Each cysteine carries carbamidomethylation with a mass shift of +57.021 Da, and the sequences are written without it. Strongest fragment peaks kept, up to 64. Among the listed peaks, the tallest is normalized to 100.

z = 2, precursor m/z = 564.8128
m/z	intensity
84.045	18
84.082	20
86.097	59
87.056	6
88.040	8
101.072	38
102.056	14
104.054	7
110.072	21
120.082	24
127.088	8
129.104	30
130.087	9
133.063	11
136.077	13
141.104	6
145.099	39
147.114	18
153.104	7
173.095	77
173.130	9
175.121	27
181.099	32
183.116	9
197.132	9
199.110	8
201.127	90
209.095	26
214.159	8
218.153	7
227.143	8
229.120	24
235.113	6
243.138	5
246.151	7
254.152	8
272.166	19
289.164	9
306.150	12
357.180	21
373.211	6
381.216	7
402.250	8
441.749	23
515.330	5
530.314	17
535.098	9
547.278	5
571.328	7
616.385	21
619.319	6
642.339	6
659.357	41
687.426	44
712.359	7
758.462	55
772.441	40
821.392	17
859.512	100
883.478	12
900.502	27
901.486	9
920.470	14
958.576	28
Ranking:
1) DIQIEQLNR: secure, 99%
Molecular formula: C47H81N15O17
Precursor mass error: +15.5 ppm
Bond coverage: 7 of 8
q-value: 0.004
Protein's organism: Homo sapiens
Neutral mass: 1127.611 Da
Matched peaks: Imm-E-H2O = 84.045, Imm-L/I = 86.097, Imm-N = 87.056, a1 = 88.040, Imm-Q = 101.072, Imm-E = 102.056, y1 = 175.121, a2 = 201.127, b2 = 229.120, y2 = 289.164, b3 = 357.180, y3 = 402.250, y7-H2O++ = 441.749, y4 = 530.314, y5 = 659.357, y6 = 772.441, y7-NH3 = 883.478, y7 = 900.502

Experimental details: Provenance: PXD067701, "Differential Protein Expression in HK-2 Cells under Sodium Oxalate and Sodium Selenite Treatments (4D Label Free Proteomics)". The sample was prepared from Homo sapiens. Sample details: strain: HK-2; material: cells. Digestion: trypsin. Precursors were fragmented using HCD; instrument: Q Exactive.